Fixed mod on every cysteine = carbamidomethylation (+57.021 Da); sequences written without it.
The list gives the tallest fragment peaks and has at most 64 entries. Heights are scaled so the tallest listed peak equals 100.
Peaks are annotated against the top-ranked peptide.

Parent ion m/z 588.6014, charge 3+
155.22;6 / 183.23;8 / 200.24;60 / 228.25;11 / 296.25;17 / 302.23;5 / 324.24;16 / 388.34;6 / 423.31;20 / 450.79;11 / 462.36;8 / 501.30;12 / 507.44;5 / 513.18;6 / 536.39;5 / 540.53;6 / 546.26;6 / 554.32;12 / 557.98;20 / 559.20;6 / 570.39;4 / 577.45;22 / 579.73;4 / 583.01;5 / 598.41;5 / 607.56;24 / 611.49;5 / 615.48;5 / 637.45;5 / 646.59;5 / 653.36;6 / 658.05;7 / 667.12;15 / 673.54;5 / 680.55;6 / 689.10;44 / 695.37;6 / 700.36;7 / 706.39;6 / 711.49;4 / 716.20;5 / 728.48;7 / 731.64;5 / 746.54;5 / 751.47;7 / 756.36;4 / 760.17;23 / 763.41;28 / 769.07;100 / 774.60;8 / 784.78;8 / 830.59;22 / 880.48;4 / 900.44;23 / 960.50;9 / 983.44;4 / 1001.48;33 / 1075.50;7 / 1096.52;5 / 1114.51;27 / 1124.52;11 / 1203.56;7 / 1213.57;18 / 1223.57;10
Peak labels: y13++ (769.07) | a2 (200.24) | y12++ (689.10) | y9 or b8 (1001.48) | y7 or b6 (763.41) | y10 (1114.51) | y11++ (607.56) | y8 (900.44) | y13-H2O++ (760.17) | y5 (577.45) | y10++ (557.98) | y11 (1213.57) | y9++ or b8++ (501.30) | y8++ (450.79) | b2 (228.25) | y4 (462.36) | y6 (706.39) | b3 (388.34) | y10-H2O (1096.52) | b12++ (716.20)
ID: NICYVITHGEDKEGE - confident, 99%
Modifications: only the fixed ones
Molecular formula: C74H114N20O28S
Calculated mass: 1762.7832 Da
Precursor mass error: -0.5 ppm
Cleavages seen: 9 of 14
Neutral mass: 1762.782 Da
Residues the ladder does not order: N1-I2, I6-T7, H8-G9, E13-E15

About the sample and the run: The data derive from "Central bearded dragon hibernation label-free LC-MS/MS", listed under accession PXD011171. The sample comes from Pogona vitticeps. Digestion enzyme: trypsin. The instrument in this experiment was Orbitrap Fusion Lumos. Low-resolution MS/MS; allow 0.5 m/z on fragment masses.